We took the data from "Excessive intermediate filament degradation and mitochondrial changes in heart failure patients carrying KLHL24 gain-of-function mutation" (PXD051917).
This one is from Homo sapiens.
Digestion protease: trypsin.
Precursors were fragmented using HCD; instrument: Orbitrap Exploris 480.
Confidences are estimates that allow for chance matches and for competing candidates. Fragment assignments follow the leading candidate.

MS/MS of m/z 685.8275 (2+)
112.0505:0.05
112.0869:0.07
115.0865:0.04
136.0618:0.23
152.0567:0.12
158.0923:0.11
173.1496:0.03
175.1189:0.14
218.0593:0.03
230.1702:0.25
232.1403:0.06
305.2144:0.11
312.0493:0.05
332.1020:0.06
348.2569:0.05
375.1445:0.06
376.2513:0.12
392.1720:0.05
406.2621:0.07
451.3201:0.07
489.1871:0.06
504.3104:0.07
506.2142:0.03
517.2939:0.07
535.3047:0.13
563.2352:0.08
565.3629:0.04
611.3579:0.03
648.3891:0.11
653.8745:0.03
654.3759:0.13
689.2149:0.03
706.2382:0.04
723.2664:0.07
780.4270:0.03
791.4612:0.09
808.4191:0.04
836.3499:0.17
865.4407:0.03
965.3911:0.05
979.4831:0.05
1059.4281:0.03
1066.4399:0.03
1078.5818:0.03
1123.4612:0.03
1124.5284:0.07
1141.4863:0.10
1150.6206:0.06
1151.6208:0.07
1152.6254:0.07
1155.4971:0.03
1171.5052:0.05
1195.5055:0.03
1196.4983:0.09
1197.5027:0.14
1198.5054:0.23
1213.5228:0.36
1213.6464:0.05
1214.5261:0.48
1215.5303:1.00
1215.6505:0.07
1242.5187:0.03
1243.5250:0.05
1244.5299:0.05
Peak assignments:
m/z 175.1189: y1
m/z 232.1403: y2
m/z 392.1720: y3
m/z 506.2142: y4
m/z 563.2352: y5
m/z 723.2664: y6
m/z 836.3499: y7
m/z 965.3911: y8
m/z 406.2621: b1
m/z 535.3047: b2
m/z 648.3891: b3
m/z 808.4191: b4
m/z 865.4407: b5
m/z 979.4831: b6
m/z 158.0923: y1-NH3
m/z 375.1445: y3-NH3
m/z 489.1871: y4-NH3
m/z 706.2382: y6-NH3
m/z 517.2939: b2-H2O
m/z 780.4270: a4
m/z 332.1020: int C(+57.02)GN
m/z 112.0869: immonium R-NH3
m/z 305.2144: cleaved tag
Sequence: (+304.21)-TELC(+57.02)GNC(+57.02)GR (secure, 99%)
PTMs: a TMTpro tag on the N-terminus, carbamidomethylation on C4 and carbamidomethylation on C7
Elemental formula: C47[13C]7H92N16[15N]2O19S2
Matched intensity: 27%
Cleavages seen: 8 of 8
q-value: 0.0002
Source protein: TRAF-type zinc finger domain-containing protein 1 (TRAFD1, O14545)
Organism: Homo sapiens
Neutral mass: 1369.640 Da
Order taken from the database: none